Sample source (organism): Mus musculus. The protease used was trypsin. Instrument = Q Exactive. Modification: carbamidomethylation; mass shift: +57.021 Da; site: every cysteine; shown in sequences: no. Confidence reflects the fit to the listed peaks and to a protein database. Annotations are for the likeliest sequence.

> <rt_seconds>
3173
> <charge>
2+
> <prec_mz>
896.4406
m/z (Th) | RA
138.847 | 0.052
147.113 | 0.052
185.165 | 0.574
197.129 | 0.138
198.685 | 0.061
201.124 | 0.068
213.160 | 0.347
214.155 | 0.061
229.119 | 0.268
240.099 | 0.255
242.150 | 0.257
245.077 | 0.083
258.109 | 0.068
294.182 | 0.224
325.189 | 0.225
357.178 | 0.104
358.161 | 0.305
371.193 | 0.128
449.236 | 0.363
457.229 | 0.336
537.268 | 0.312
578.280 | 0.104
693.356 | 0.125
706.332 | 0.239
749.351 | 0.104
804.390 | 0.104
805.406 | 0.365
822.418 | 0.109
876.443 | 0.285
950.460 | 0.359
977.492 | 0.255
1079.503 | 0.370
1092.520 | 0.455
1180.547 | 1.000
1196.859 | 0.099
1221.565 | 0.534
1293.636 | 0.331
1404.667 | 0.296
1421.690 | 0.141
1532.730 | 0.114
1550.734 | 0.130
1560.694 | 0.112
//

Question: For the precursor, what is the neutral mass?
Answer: Using (m/z − 1.00728) × 2, the mass is 1790.867 Da.

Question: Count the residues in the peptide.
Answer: The peptide has 15 residues.

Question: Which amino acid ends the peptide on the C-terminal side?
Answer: The residue is lysine (K).

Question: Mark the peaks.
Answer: {"y1+": 147.113, "int VE-CO": 201.124, "a3+": 214.155, "int VE": 229.119, "int EQ-H2O": 240.099, "b3+": 242.150, "int EQ": 258.109, "y2+": 294.182, "int VEQ": 357.178, "b4+": 371.193, "y4+": 537.268, "y5+": 693.356, "y6-NH3+": 804.390, "y7+": 950.460, "y8+": 1079.503, "y9+": 1180.547, "y10+": 1293.636, "y11-NH3+": 1404.667, "y11+": 1421.690, "y12-H2O+": 1532.730, "y12+": 1550.734}

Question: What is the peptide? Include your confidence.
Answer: {"AAVEQLTEEQK(fo)NEFK": "90%"}

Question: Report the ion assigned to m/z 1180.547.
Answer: m/z 1180.547 is due to y9+, that is, the last 9 residues (TEEQKNEFK), charge 1+.

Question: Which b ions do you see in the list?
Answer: b3 and b4.